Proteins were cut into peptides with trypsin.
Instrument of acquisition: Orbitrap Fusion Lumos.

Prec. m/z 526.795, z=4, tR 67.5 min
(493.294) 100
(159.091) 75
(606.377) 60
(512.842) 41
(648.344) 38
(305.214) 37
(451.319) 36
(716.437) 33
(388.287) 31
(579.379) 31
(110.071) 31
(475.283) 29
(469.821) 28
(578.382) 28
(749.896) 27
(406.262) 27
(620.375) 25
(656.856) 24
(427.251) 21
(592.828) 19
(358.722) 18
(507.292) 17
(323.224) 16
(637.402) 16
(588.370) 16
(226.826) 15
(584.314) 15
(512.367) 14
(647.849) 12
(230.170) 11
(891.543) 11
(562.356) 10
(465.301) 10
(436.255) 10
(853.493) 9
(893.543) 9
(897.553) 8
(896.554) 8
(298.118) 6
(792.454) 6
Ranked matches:
#1 (+304.21)-TSIWQW(+31.99)IHHQK(+304.21) 90%
Modifications: a TMTpro tag on the N-terminus, dioxidation on W6 and a TMTpro tag on K11
Theoretical neutral mass: 2103.1511 Da
Intensity explained: 71%
Bond coverage: 9 of 10
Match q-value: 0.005
Order taken from the database: W6-I7
Assigned peaks: y(1) at 451.319; y(2) at 579.379; y(3) at 716.437; y(3)^2 at 358.722; y(4) at 853.493; y(4)^2 at 427.251; y(6)^2 at 592.828; y(7)^2 at 656.856; y(8)^2 at 749.896; b(1) at 406.262; b(2) at 493.294; b(3) at 606.377; b(4) at 792.454; y(2)-NH3 at 562.356; y(6)-NH3^2 at 584.314; y(7)-NH3^2 at 648.344; b(2)-H2O at 475.283; b(3)-H2O at 588.370; a(2) at 465.301; a(3) at 578.382; Imm-H at 110.071; Imm-W at 159.091; whole tag at 305.214